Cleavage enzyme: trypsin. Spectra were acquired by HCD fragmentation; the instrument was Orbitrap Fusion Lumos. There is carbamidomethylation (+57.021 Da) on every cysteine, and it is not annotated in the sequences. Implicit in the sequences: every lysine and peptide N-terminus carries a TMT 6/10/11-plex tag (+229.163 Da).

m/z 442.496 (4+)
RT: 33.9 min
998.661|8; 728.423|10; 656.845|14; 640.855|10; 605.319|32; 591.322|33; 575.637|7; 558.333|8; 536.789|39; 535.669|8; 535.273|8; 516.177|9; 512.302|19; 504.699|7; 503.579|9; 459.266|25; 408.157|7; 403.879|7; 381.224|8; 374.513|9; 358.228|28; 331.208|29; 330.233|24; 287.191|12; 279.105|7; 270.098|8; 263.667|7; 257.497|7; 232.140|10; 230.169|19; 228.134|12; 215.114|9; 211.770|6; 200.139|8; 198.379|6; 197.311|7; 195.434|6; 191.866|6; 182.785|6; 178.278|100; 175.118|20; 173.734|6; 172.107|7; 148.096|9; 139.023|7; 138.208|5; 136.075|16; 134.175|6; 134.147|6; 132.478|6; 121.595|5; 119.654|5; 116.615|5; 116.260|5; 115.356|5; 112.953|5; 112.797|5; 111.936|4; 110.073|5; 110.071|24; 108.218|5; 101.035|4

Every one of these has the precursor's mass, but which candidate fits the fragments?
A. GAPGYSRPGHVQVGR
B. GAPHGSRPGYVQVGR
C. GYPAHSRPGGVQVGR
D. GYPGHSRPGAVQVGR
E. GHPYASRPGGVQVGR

A fits best. Per candidate, the matched b and y ions number 12 for A, 10 for B, 8 for C, 8 for D and 8 for E.

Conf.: 99%
Annotated peaks: 175.118 y1; 232.140 y2; 331.208 y3; 459.266 y4; 558.333 y5; 656.845 y12 2+; 287.191 b1; 358.228 b2; 512.302 b4; 536.789 b9 2+; 605.319 b10 2+; 403.879 b10 3+; 215.114 y2-NH3; 330.233 a2; 200.139 int VQ-CO; 228.134 int VQ; 110.071 imm(H); 136.075 imm(Y); 230.169 intact tag